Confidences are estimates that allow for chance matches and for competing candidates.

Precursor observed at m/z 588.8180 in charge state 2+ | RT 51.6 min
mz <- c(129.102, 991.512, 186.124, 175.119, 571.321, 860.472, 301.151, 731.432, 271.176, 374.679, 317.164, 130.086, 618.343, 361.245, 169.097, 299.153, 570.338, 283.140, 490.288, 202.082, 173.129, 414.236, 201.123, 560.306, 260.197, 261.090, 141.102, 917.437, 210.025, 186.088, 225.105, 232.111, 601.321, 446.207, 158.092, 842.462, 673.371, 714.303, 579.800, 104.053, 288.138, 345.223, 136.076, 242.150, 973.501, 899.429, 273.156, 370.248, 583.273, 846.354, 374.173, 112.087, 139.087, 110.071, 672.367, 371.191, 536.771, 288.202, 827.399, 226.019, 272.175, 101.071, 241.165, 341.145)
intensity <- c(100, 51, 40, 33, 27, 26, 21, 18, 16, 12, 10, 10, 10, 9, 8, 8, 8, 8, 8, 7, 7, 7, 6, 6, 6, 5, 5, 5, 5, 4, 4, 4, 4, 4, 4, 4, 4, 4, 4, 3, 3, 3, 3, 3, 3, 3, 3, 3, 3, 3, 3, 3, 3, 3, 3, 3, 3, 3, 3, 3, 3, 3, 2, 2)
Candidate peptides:
- GKMELQETIK (99%)
Formula: C50H89N13O17S
Mass error: -0.5 ppm
Intensity explained: 58%
Cleavages seen: 8 of 9
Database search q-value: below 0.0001
Protein's organism: Mus musculus
Precursor neutral mass: 1175.621 Da
Order taken from the database: I9-K10
Fragment assignments: imm Q (101.071); imm M (104.053); y1-H2O (129.102); y1-NH3 (130.086); b2-NH3 (169.097); b2 (186.124); y2 (260.197); b3-H2O (299.153); b3 (317.164); y3 (361.245); int. ELQ (371.191); int. MEL (374.173); b4 (446.207); y4 (490.288); y9 2+ (560.306); y5-NH3 (601.321); y5 (618.343); y6 (731.432); y7-H2O (842.462); y7 (860.472); b8-H2O (899.429); b8 (917.437); y8-H2O (973.501); y8 (991.512)

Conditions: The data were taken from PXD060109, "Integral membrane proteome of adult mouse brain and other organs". The biological material was derived from Mus musculus. Sample details: genotype: wild type; material: skeletal muscle; extract: integral membrane fraction (carbonate-extracted); time: adult. Cleavage enzyme: trypsin.